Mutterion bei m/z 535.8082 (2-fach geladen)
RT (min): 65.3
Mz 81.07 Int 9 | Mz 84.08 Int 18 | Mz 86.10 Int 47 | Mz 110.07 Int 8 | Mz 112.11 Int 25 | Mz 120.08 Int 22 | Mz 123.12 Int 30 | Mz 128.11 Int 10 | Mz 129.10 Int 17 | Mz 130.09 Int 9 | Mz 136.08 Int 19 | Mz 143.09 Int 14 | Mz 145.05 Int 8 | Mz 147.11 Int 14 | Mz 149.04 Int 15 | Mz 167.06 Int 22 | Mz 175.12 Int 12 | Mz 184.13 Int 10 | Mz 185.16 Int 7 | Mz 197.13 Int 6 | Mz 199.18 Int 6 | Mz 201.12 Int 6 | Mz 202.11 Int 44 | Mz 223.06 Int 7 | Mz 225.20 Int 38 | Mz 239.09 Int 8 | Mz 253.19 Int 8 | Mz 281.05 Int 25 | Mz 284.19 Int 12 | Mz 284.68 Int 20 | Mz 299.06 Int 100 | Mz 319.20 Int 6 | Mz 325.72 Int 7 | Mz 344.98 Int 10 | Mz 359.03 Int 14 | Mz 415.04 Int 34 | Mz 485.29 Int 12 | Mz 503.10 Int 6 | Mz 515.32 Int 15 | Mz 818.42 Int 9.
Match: (+26.02)-LLSTDPVTAK (tentative, 40%)
Measured neutral mass: 1069.602 Da
Ion assignments:
86.10 → imm L/I
225.20 → a(2)
112.11 → a(1)
84.08 → imm K-NH3
129.10 → y(1)-H2O
515.32 → y(5)
147.11 → y(1)
818.42 → y(8)
130.09 → y(1)-NH3
253.19 → b(2)
319.20 → y(3)
201.12 → y(2)-NH3

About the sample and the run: The sample analysed here came from Mus musculus. Sample details: strain: C57BL/6; material: jejunum enterocytes. The peptides come from proteins digested with trypsin. Fragmented by HCD.